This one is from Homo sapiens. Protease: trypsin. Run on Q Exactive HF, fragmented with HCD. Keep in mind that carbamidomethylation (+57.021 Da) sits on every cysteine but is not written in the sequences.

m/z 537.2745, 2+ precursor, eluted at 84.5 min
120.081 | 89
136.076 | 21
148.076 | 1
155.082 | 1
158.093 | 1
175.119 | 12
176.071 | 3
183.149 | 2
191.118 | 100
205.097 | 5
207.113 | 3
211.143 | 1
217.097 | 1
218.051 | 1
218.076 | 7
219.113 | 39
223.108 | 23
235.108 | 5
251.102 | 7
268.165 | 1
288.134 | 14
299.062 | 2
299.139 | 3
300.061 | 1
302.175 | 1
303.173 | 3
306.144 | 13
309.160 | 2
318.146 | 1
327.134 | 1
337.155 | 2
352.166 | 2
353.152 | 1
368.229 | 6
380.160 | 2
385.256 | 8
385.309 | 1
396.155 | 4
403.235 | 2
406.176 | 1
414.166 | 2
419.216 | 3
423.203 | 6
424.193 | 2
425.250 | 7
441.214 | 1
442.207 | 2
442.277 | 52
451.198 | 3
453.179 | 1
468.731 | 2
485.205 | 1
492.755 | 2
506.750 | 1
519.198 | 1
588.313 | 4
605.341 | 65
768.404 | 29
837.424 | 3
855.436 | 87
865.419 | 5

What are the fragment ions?
y1 = 175.12; y3 = 385.26; y4 = 442.28; y5 = 605.34; y5^2+ = 303.17; y6 = 768.40; y7 = 855.44; b2 = 219.11; b3 = 306.14; y1-NH3 = 158.09; y3-NH3 = 368.23; y4-NH3 = 425.25; y5-NH3 = 588.31; y7-H2O = 837.42; y7-H2O^2+ = 419.22; y8-H2O^2+ = 492.76; b3-H2O = 288.13; b4-H2O = 451.20; a2 = 191.12; GP internal = 155.08; PL-CO internal = 183.15; FS-CO internal = 207.11; PL internal = 211.14; FS-H2O internal = 217.10; SY-CO internal = 223.11; FS internal = 235.11; SY internal = 251.10; GPL internal = 268.17; YY-CO internal = 299.14; YGP internal = 318.15; YY internal = 327.13; SYY-H2O internal = 396.16; SYY internal = 414.17; immonium F = 120.08; immonium Y = 136.08

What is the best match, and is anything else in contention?
AFSYYGPLR
Confidence in the match: 99%
Next best: none in contention